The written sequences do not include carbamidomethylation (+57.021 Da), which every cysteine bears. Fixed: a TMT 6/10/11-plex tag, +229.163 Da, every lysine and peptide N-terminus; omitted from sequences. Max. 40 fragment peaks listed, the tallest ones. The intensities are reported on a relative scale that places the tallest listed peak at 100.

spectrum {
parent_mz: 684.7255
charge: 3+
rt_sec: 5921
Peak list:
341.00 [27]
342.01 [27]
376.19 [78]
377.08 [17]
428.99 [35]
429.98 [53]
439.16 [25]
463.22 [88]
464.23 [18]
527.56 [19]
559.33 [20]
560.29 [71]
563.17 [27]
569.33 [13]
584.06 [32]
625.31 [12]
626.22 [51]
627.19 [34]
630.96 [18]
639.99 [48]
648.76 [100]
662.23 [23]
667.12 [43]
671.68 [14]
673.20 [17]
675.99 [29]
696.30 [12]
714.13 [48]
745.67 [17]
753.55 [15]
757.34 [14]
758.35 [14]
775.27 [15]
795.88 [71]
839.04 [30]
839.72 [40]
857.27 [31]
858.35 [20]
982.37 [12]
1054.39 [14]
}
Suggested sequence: LQLCLPVLEMYSK
P(correct): 99%
Chemical formula: C88[13C]8H160N18[15N]2O24S2 | Calculated monoisotopic mass: 2051.1565 Da | Precursor error: -0.9 ppm | Explained intensity: 49% | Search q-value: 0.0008 | Source protein: Exocyst complex component 6 (EXOC6, Q8TAG9) | Precursor neutral mass: 2051.155 Da | Order not shown by the fragments: L1-L5, P6-V7
Fragment assignments: 376.19 [y1], 377.08 [y1 13C], 463.22 [y2], 464.23 [y2 13C], 527.56 [b7++], 584.06 [b8++], 626.22 [y3], 648.76 [b9++], 714.13 [b10++], 757.34 [y4], 795.88 [b11++], 839.04 [b12++], 857.27 [b5], 858.35 [b5 13C], 982.37 [y6-NH3]

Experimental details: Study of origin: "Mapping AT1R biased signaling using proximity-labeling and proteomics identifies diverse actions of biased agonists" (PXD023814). The sample originates from Homo sapiens. Sample conditions: material: cells (streptavidin-enriched proximity-labeled proteins); genotype: doxycycline-inducible AT1R-APEX overexpression; extract: biotin-streptavidin enrichment; method: TMT multiplexed labeling, Orbitrap. Digestion was done with trypsin. Precursor fragmentation: CID. Fragments were measured at unit resolution, so match them within 0.5 m/z.